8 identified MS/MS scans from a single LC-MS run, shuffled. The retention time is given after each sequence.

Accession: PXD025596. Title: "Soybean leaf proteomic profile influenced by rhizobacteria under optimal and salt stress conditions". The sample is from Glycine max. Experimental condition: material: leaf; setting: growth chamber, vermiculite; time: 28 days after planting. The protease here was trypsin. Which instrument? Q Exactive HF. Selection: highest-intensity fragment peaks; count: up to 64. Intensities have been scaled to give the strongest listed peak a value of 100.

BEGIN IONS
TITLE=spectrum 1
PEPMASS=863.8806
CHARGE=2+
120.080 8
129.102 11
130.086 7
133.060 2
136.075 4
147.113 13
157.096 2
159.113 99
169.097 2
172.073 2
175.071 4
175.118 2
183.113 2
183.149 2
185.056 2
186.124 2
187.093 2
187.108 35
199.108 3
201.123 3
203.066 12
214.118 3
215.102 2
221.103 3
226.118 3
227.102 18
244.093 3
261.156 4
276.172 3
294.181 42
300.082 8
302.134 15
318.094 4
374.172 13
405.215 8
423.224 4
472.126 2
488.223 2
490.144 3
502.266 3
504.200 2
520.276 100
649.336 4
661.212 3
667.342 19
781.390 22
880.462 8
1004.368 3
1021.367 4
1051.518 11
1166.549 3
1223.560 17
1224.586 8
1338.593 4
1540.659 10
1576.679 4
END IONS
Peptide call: SVDSDGDGNVNFPEFK, probability 99%
Peak annotations: Imm-F (120.080) | y1-H2O (129.102) | y1-NH3 (130.086) | y1 (147.113) | a2 (159.113) | b2-H2O (169.097) | int. GN (172.073) | int. DS-CO (175.071) | int. DS-H2O (185.056) | int. NV-CO (186.124) | b2 (187.108) | int. PE-CO (199.108) | int. DS (203.066) | int. NV (214.118) | int. VD (215.102) | int. PE (227.102) | y2-H2O (276.172) | y2 (294.181) | int. DSD-H2O (300.082) | b3 (302.134) | int. DSD (318.094) | int. FPE (374.172) | y3-H2O (405.215) | y3 (423.224) | y4-H2O (502.266) | y4 (520.276) | y5-H2O (649.336) | y5 (667.342) | y6 (781.390) | y7 (880.462) | y9 (1051.518) | y10 (1166.549) | y11 (1223.560) | y12 (1338.593) | y14 (1540.659)
Elution time: 90.6 minutes

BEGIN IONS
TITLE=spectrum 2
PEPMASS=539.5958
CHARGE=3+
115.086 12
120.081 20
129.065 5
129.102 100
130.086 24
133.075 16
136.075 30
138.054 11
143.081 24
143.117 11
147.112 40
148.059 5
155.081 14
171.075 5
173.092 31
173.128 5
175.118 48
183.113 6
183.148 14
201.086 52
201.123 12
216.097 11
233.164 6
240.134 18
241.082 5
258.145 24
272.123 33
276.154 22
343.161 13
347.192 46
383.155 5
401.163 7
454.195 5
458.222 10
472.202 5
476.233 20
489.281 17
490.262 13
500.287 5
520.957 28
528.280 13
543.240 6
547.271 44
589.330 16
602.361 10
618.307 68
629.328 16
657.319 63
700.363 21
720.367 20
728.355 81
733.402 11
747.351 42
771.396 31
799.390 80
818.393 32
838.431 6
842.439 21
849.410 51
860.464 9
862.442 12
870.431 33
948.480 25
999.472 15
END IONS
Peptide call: LREEEAAAEAAEAEK, probability 99%
Peak annotations: int. AA-CO (115.086) | y1-H2O (129.102) | y1-NH3 (130.086) | int. AA (143.081) | y1 (147.112) | int. EA-CO (173.092) | int. EA (201.086) | y2-H2O (258.145) | int. EAA (272.123) | y2 (276.154) | int. EAAA (343.161) | y3 (347.192) | int. EEAA (401.163) | y4-H2O (458.222) | y4 (476.233) | b4 (528.280) | y5 (547.271) | y6 (618.307) | a5 (629.328) | b5 (657.319) | a6 (700.363) | b6 (728.355) | y7 (747.351) | a7 (771.396) | b7 (799.390) | y8 (818.393) | a8 (842.439) | b8 (870.431) | b9 (999.472)
Elution time: 59.4 minutes

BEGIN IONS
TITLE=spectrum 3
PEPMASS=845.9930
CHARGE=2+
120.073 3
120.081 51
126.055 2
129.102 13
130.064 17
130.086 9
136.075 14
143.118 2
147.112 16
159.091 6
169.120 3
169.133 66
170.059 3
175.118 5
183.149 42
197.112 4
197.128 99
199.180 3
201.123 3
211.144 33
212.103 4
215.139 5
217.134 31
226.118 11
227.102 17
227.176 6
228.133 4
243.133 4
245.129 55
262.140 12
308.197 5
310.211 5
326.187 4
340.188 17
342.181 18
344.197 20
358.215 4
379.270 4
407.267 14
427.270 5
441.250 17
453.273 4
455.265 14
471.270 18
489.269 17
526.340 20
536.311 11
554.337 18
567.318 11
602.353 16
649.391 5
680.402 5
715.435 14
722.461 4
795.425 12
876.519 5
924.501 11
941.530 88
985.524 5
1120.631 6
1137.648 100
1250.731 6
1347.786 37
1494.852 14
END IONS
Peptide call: VPFPLPVPEILNLDK, probability 99%
Peak annotations: Imm-F (120.081) | y1-H2O (129.102) | y1-NH3 (130.086) | y1 (147.112) | a2 (169.133) | int. PL-CO (183.149) | b2 (197.128) | int. IL-CO (199.180) | int. PL (211.144) | int. EI-CO (215.139) | int. PF-CO (217.134) | int. PE (227.102) | int. IL (227.176) | int. LN (228.133) | int. EI (243.133) | int. PF (245.129) | y2 (262.140) | int. PLP (308.197) | int. LPV (310.211) | b3-H2O (326.187) | int. PEI (340.188) | int. PFP (342.181) | b3 (344.197) | int. FPL (358.215) | int. PLPV (407.267) | b4 (441.250) | int. PEIL (453.273) | int. PFPL (455.265) | y8++ (471.270) | y4 (489.269) | a5 (526.340) | int. PVPEI (536.311) | b5 (554.337) | y5 (602.353) | int. PVPEIL (649.391) | int. PEILNL (680.402) | y6 (715.435) | y8-NH3 (924.501) | y8 (941.530) | y10-NH3 (1120.631) | y10 (1137.648) | y11 (1250.731) | y12 (1347.786) | y13 (1494.852)
Elution time: 135.1 minutes

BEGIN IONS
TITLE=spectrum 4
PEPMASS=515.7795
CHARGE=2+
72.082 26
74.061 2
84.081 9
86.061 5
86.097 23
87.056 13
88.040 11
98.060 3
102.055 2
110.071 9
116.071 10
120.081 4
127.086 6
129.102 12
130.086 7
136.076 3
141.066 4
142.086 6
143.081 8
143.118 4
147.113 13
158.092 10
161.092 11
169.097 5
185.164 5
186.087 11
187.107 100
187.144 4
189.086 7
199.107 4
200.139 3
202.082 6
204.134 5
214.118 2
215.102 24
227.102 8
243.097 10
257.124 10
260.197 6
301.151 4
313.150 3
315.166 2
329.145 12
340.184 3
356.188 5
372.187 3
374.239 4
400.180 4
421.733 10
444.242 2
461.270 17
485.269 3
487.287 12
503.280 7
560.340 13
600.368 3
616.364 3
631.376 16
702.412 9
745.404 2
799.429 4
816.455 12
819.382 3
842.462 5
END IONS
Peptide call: DVNAAVSNIK, probability 99%
Peak annotations: Imm-V (72.082) | Imm-K-NH3 (84.081) | Imm-L/I (86.097) | Imm-N (87.056) | a1 (88.040) | y1-H2O (129.102) | y1-NH3 (130.086) | int. AA (143.081) | y1 (147.113) | int. NA-CO (158.092) | int. NA (186.087) | a2 (187.107) | int. SN (202.082) | int. VN (214.118) | b2 (215.102) | int. NAA (257.124) | y2 (260.197) | a3 (301.151) | int. SNI (315.166) | b3 (329.145) | a4 (372.187) | y3 (374.239) | b4 (400.180) | y4-NH3 (444.242) | y4 (461.270) | y5 (560.340) | y6 (631.376) | y7 (702.412) | y8-NH3 (799.429) | y8 (816.455)
Elution time: 57.1 minutes

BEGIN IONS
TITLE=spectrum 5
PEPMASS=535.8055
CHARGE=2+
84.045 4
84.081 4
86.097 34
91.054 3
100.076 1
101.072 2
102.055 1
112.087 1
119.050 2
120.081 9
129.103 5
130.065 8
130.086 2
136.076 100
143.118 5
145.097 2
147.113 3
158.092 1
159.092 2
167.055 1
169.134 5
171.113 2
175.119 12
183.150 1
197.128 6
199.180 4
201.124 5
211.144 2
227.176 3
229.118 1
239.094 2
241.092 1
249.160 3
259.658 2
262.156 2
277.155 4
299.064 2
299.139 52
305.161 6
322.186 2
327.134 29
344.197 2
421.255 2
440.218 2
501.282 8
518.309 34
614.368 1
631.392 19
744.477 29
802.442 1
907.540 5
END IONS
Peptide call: YYILPVFR, probability 99%
Peak annotations: Imm-L/I (86.097) | Imm-R-NH3 (112.087) | Imm-F (120.081) | Imm-Y (136.076) | y1-NH3 (158.092) | int. PV-CO (169.134) | y1 (175.119) | int. LP-CO (183.150) | int. PV (197.128) | int. IL-CO (199.180) | int. LP (211.144) | int. IL (227.176) | int. YI-CO (249.160) | y4++ (259.658) | int. YI (277.155) | a2 (299.139) | y2-NH3 (305.161) | y2 (322.186) | b2 (327.134) | int. PVF (344.197) | y3 (421.255) | b3 (440.218) | y4-NH3 (501.282) | y4 (518.309) | y5-NH3 (614.368) | y5 (631.392) | y6 (744.477) | y7 (907.540)
Elution time: 112.9 minutes

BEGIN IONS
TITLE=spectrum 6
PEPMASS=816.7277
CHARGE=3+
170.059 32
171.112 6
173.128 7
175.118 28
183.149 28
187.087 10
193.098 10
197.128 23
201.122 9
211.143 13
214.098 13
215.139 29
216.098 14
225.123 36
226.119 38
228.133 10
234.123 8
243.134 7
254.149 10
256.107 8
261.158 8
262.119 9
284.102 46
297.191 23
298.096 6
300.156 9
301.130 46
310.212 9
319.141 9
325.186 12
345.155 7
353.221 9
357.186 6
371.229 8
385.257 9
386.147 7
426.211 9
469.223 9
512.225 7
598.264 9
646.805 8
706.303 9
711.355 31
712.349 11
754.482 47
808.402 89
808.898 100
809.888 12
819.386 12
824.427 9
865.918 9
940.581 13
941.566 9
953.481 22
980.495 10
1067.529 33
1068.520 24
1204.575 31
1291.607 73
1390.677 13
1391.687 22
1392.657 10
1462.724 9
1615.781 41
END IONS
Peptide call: GIWNFTNPGAVSHNEILEMYR, probability 99%
Peak annotations: b2 (171.112) | y1 (175.118) | int. PGA (226.119) | int. GAV (228.133) | int. PGAV (325.186) | b3 (357.186) | y3 (469.223) | y4 (598.264) | y5 (711.355) | y14++ (808.402) | y14++ M+1 (808.898) | y6 (824.427) | y7 (953.481) | y8 (1067.529) | y9 (1204.575) | y10 (1291.607) | y11 (1390.677) | y14 (1615.781)
Elution time: 115.5 minutes

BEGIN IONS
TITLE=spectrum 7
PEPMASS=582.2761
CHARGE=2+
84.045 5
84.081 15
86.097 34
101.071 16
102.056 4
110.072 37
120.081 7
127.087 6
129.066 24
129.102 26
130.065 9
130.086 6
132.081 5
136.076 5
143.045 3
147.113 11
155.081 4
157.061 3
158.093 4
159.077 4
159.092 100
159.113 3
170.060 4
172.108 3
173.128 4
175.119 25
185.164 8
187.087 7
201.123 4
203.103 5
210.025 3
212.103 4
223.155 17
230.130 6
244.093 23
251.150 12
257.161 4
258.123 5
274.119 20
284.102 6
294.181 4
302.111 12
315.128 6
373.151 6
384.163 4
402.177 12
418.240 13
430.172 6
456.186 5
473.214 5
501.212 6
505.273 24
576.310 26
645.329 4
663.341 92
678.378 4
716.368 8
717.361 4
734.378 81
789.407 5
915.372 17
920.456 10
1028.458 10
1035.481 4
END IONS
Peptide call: GADWASASGSVR, probability 99%
Peak annotations: a2 (101.071) | b2 (129.066) | y1-NH3 (158.093) | int. AS (159.077) | Imm-W (159.092) | y1 (175.119) | int. WA-CO (230.130) | b3 (244.093) | y2-NH3 (257.161) | int. WA (258.123) | int. DW-CO (274.119) | int. DW (302.111) | int. ADW (373.151) | a4 (402.177) | y4 (418.240) | b4 (430.172) | a5 (473.214) | b5 (501.212) | y5 (505.273) | y6 (576.310) | y7-H2O (645.329) | y7 (663.341) | y8-H2O (716.368) | y8 (734.378) | y9 (920.456) | y10 (1035.481)
Elution time: 59.7 minutes

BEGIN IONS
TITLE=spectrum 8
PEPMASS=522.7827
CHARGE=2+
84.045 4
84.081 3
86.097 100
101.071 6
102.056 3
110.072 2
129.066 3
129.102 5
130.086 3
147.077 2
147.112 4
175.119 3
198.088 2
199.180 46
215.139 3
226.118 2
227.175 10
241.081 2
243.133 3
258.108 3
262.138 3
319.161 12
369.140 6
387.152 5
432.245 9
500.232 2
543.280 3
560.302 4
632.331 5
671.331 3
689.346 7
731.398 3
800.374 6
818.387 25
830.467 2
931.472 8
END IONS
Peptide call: LLEEQLGDK, probability 99%
Peak annotations: Imm-E-H2O (84.045) | Imm-K-NH3 (84.081) | Imm-L/I (86.097) | Imm-Q (101.071) | Imm-E (102.056) | y1-H2O (129.102) | y1-NH3 (130.086) | y1 (147.112) | a2 (199.180) | int. LE-CO (215.139) | b2 (227.175) | int. LE (243.133) | int. EQ (258.108) | y2 (262.138) | y3 (319.161) | int. EEQ-H2O (369.140) | int. EEQ (387.152) | y4 (432.245) | int. LEEQ (500.232) | y5-NH3 (543.280) | y5 (560.302) | y6-H2O (671.331) | y6 (689.346) | y7-H2O (800.374) | y7 (818.387) | y8 (931.472)
Elution time: 61.4 minutes